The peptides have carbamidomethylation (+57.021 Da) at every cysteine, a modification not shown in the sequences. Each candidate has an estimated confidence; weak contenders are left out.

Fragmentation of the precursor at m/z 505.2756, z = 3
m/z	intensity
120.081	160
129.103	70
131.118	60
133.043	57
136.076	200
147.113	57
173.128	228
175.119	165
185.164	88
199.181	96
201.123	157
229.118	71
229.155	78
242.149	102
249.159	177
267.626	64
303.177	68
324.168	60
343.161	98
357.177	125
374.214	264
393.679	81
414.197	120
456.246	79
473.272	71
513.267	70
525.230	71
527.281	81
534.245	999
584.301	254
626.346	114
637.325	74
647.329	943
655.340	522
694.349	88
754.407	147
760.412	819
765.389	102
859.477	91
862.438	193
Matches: {"LQDVQAVLLCAQR": "99%"}
PTMs: only the fixed ones
Chemical formula: C64H112N20O20S
Theoretical neutral mass: 1512.8082 Da
Error: -2.2 ppm
Matched intensity: 69%
Bonds covered: 11 of 12
Residues the ladder does not order: L1-Q2
Fragment matches:
120.081	160	?
129.103	70	?
131.118	60	?
133.043	57	Imm-C(cam)
136.076	200	?
147.113	57	?
173.128	228	?
175.119	165	y1+
185.164	88	?
199.181	96	?
201.123	157	?
229.118	71	?
229.155	78	?
242.149	102	b2+
249.159	177	?
267.626	64	y4++
303.177	68	y2+
324.168	60	y5++
343.161	98	int. QDV
357.177	125	b3+
374.214	264	y3+
393.679	81	?
414.197	120	int. DVQA
456.246	79	b4+
473.272	71	?
513.267	70	?
525.230	71	?
527.281	81	?
534.245	999	y4+
584.301	254	b5+
626.346	114	?
637.325	74	b6-H2O+
647.329	943	y5+
655.340	522	b6+
694.349	88	?
754.407	147	b7+
760.412	819	y6+
765.389	102	?
859.477	91	y7+
862.438	193	?

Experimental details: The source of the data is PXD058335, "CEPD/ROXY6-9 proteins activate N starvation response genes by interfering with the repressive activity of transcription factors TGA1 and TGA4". Species: Arabidopsis thaliana. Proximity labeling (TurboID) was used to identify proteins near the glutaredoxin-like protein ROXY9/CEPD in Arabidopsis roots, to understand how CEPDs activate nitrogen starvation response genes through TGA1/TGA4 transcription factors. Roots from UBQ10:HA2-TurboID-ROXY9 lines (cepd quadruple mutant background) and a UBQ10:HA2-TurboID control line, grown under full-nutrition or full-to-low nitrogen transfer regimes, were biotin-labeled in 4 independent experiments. Sample details: strain: Col-0; material: root; treatment: biotin 150 µM, 1 h; extract: streptavidin pull-down of biotinylated proteins. Protease used: trypsin. Note that the instrument was Q Exactive HF. Charge deconvolution was applied to those fragments whose charge was readable.